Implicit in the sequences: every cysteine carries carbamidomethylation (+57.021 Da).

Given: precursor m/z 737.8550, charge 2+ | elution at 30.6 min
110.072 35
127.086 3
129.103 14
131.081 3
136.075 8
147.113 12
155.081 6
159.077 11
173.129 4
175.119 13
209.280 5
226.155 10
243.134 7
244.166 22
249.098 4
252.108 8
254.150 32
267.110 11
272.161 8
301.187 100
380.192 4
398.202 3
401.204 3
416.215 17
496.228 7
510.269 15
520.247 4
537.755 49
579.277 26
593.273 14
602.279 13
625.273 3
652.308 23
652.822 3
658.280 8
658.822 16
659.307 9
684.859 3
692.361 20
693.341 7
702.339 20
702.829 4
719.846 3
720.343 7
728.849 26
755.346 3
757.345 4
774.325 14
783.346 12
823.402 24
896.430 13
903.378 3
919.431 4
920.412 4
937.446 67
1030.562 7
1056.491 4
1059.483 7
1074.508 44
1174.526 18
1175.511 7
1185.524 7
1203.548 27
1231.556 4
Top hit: ASIEHNMLYDGPK (very high)
Mods: none
Chemical formula: C64H99N17O21S
Monoisotopic mass: 1473.6922 Da
Mass error: +2.2 ppm
Cleavages seen: 12 of 12
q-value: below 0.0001
Source protein: Histidine--tRNA ligase (hisS, A0AA89CDY4)
Precursor neutral mass: 1473.695 Da
Stretches of unproven order: none
Fragment matches: 110.072 = H immonium; 127.086 = int(GP-CO); 129.103 = y1-H2O; 131.081 = a2; 136.075 = Y immonium; 147.113 = y1; 155.081 = int(GP); 159.077 = b2; 226.155 = y2-H2O; 243.134 = int(IE); 244.166 = y2; 249.098 = int(EH-H2O); 252.108 = int(HN); 254.150 = b3-H2O; 267.110 = int(EH); 272.161 = b3; 301.187 = y3; 380.192 = int(IEH); 398.202 = y4-H2O; 401.204 = b4; 416.215 = y4; 520.247 = b5-H2O; 537.755 = y9++; 579.277 = y5; 593.273 = y10-H2O++; 602.279 = y10++; 652.308 = b6; 658.822 = y11++; 692.361 = y6; 702.339 = y12++; 728.849 = prec-H2O++; 755.346 = a7; 783.346 = b7; 823.402 = y7; 896.430 = b8; 919.431 = y8-H2O; 920.412 = y8-NH3; 937.446 = y8; 1056.491 = y9-H2O; 1074.508 = y9; 1174.526 = b10; 1203.548 = y10; 1231.556 = b11

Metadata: Sample origin: Burkholderia sp. H5.7(2011). Experimental condition: strain: SRS-46; genome: SAMN08567954; material: cells; treatment: untreated (no uranium); dose: 0 µM uranium; time: 1 day; medium: 4 M medium with 0.04% yeast extract. The digesting enzyme was trypsin. The mass spectrometer was Q Exactive.